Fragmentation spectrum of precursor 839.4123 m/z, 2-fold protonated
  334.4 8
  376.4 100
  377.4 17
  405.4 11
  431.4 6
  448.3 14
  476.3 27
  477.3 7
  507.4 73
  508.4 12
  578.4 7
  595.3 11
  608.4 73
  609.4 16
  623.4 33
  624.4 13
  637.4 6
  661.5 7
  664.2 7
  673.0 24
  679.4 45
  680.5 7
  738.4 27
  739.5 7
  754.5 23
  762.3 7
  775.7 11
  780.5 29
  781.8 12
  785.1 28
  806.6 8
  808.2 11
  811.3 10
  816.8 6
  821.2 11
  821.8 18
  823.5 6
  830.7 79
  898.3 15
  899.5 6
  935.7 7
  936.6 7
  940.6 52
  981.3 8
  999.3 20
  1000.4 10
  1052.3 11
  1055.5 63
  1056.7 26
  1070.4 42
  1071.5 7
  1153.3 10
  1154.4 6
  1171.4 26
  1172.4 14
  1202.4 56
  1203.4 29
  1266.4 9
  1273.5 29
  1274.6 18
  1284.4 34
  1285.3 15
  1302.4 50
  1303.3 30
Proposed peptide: GLYAAFDC(cam)TATMK(tmt) (prob. 0.99)
Modified residues: carbamidomethylation on C8 and a TMT 6/10/11-plex tag on K13 | Calculated monoisotopic mass: 1676.8105 Da | Matched intensity: 84% | Backbone bonds with an ion: 12 of 12 | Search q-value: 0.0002 | Measured neutral mass: 1676.810 Da
Identified fragments: [(334.4, "b3"), (376.4, "y1"), (377.4, "y1 13C"), (405.4, "b4"), (448.3, "a5"), (476.3, "b5"), (477.3, "b5 13C"), (507.4, "y2"), (508.4, "y2 13C"), (595.3, "a6"), (608.4, "y3"), (609.4, "y3 13C"), (623.4, "b6"), (624.4, "b6 13C"), (637.4, "y9^2+"), (661.5, "y4-H2O"), (673.0, "y10^2+"), (679.4, "y4"), (680.5, "y4 13C"), (738.4, "b7"), (739.5, "b7 13C"), (754.5, "y11^2+"), (762.3, "y5-H2O"), (780.5, "y5"), (811.3, "y12^2+"), (830.7, "p-H2O^2+"), (898.3, "b8"), (899.5, "b8 13C"), (940.6, "y6"), (981.3, "b9-H2O"), (999.3, "b9"), (1000.4, "b9 13C"), (1055.5, "y7"), (1056.7, "y7 13C"), (1070.4, "b10"), (1071.5, "b10 13C"), (1171.4, "b11"), (1172.4, "b11 13C"), (1202.4, "y8"), (1203.4, "y8 13C"), (1273.5, "y9"), (1274.6, "y9 13C"), (1302.4, "b12"), (1303.3, "b12 13C")]

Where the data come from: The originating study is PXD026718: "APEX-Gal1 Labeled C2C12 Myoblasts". Organism of origin: Mus musculus. Recorded for this sample: strain: C2C12; material: myoblast cells; treatment: APEX-galectin-1 proximity labeling; extract: streptavidin enrichment of biotinylated proteins. The sample was digested using trypsin. Recorded with CID fragmentation (instrument: Orbitrap Fusion). Expect fragment mass errors of up to 0.5 m/z.